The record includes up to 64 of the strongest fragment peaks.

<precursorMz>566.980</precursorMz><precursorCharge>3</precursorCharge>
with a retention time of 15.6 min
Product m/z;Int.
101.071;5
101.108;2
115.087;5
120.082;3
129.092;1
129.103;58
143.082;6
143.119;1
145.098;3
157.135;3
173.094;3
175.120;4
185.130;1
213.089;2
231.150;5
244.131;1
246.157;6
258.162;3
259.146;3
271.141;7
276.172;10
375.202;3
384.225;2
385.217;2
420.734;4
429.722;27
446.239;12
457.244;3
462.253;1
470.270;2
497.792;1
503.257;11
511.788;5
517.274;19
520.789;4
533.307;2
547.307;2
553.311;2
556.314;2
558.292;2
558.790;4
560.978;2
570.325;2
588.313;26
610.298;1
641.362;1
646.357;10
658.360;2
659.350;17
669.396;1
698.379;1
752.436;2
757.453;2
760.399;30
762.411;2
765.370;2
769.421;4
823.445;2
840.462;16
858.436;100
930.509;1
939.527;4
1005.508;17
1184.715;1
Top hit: AAQIKEQAVTAAAAEAR (confidence 99%)
Mods: none | Formula: C71H123N23O25 | Intensity explained: 41% | From protein: ATP synthase subunit b (atpF, A0A4P6HP38) | Precursor neutral mass: 1697.918 Da
Annotation: {"101.071": "imm. Q", "101.108": "imm. K", "115.087": "a2", "143.082": "b2", "175.120": "y1", "244.131": "internal-TAA", "246.157": "y2", "271.141": "b3", "375.202": "y3", "384.225": "b4", "385.217": "b7^2", "420.734": "b8^2", "446.239": "y4", "457.244": "y10-NH3^2", "470.270": "b9^2", "511.788": "b10-H2O^2", "517.274": "y5", "520.789": "b10^2", "547.307": "b11-H2O^2", "556.314": "b11^2", "560.978": "p-H2O^3", "588.313": "y6", "641.362": "b6", "658.360": "y13^2", "659.350": "y7", "760.399": "y8", "769.421": "b7", "823.445": "b8-NH3", "840.462": "b8", "930.509": "y10", "939.527": "b9"}

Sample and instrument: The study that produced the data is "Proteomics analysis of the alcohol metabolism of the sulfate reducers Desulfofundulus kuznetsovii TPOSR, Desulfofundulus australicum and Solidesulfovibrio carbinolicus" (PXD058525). Experimental condition: material: cells; genotype: wild type; treatment: electron donor: ethanol; dose: 20 mM; medium: sulfate basal medium with cobalt and vitamin B12; time: mid-exponential phase. Proteins were cut into peptides with trypsin. MS2 spectra: HCD, acquired on Orbitrap Exploris 480.